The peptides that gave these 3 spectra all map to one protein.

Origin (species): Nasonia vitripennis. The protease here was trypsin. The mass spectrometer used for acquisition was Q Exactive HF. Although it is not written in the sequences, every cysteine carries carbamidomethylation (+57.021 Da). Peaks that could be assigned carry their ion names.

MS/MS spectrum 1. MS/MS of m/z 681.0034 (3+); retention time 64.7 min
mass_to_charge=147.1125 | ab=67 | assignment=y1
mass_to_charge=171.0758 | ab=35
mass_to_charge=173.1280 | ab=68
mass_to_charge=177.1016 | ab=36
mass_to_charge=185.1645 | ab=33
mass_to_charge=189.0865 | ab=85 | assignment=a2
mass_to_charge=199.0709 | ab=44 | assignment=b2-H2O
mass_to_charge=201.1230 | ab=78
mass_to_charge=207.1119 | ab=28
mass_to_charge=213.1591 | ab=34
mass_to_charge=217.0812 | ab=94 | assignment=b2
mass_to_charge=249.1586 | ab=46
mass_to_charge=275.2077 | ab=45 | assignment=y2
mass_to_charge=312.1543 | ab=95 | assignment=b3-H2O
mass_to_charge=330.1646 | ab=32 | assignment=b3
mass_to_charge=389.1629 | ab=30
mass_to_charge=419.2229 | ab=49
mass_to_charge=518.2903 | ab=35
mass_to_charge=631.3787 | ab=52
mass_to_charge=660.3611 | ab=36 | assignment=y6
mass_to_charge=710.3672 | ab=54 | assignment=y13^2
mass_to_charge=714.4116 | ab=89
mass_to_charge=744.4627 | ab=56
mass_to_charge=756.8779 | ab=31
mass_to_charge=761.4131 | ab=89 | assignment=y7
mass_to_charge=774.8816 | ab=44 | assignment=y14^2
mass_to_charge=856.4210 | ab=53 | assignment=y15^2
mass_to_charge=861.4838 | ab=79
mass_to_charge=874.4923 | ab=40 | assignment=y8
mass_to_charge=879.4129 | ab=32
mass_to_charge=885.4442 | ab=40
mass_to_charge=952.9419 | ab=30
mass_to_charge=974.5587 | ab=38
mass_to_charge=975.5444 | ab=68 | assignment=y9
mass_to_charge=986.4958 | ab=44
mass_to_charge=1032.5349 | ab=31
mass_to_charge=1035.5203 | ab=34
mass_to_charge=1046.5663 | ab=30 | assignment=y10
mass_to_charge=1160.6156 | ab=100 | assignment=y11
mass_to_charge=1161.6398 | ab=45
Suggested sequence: DTLYECVNATITGAQEKK, confident

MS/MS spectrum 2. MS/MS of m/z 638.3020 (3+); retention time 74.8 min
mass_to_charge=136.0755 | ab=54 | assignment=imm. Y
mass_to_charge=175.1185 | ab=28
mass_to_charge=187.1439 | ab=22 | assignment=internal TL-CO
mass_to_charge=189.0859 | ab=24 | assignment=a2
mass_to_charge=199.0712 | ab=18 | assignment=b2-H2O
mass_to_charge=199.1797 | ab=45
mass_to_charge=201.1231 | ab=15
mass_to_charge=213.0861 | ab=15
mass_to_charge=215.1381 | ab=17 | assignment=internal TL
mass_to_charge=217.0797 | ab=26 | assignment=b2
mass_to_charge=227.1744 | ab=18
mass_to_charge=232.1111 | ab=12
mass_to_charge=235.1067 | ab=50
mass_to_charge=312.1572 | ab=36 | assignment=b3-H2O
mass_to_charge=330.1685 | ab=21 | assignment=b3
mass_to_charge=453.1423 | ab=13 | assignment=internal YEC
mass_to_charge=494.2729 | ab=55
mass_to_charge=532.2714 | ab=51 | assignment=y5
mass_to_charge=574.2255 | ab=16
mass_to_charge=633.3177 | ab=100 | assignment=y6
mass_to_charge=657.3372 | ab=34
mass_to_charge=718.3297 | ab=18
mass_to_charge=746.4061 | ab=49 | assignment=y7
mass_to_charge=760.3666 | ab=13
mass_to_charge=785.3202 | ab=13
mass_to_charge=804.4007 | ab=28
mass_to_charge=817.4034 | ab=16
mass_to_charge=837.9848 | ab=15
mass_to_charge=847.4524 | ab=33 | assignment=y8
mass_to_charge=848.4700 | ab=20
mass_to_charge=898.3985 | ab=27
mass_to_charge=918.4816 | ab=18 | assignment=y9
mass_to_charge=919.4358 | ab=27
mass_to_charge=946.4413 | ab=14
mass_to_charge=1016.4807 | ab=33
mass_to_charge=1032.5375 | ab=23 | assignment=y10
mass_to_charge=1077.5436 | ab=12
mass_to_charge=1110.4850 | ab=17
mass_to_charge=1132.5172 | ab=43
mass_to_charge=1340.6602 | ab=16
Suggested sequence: DTLYECVNATITGAQEK, confident
Likely interfering peptide: DFSSHPNLPDFYGVYR/3 at m/z 638.63, with 175.1185 [y1] | 494.2729 [y4] | 574.2255 [b5] | 657.3372 [y5] | 785.3202 [b7] | 804.4007 [y6] | 898.3985 [b8] | 919.4358 [y7] | 1016.4807 [y8] | 1110.4850 [b10] | 1340.6602 [y11]

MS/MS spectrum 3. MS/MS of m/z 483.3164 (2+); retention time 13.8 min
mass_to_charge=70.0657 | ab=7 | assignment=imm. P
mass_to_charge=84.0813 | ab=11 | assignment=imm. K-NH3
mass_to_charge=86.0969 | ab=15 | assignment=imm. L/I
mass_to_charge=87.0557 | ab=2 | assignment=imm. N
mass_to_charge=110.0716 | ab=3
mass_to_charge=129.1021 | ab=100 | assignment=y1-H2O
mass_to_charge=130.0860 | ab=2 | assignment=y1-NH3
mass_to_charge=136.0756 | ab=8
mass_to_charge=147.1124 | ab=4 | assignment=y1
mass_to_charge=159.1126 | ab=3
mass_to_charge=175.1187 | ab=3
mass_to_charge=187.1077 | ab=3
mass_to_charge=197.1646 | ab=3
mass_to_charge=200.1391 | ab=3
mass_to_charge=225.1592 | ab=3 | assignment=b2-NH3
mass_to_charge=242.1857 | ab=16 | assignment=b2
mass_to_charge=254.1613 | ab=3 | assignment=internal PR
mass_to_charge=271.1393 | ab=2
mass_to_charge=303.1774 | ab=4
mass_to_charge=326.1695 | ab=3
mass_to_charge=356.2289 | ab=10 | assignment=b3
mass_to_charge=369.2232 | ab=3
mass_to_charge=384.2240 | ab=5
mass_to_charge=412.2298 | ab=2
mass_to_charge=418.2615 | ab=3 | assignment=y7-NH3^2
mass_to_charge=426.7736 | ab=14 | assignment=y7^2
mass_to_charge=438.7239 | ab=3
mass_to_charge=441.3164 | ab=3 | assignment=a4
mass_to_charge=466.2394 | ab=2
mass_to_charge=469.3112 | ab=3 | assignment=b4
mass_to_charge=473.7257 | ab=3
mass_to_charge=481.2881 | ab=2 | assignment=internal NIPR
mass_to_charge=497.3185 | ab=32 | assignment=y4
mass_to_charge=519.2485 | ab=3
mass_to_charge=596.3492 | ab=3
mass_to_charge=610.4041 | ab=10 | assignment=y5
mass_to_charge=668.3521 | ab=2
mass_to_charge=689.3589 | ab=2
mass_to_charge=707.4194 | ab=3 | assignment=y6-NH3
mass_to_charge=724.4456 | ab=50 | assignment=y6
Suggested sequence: LKNIPRPK, confident

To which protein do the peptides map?
Large ribosomal subunit protein uL1 (100115429, A0A7M7GFF0).

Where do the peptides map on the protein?
DTLYECVNATITGAQEK (8-24), DTLYECVNATITGAQEKK (8-25), LKNIPRPK (55-62).

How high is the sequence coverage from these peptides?
Covered: 26 of 217 residues = 12%.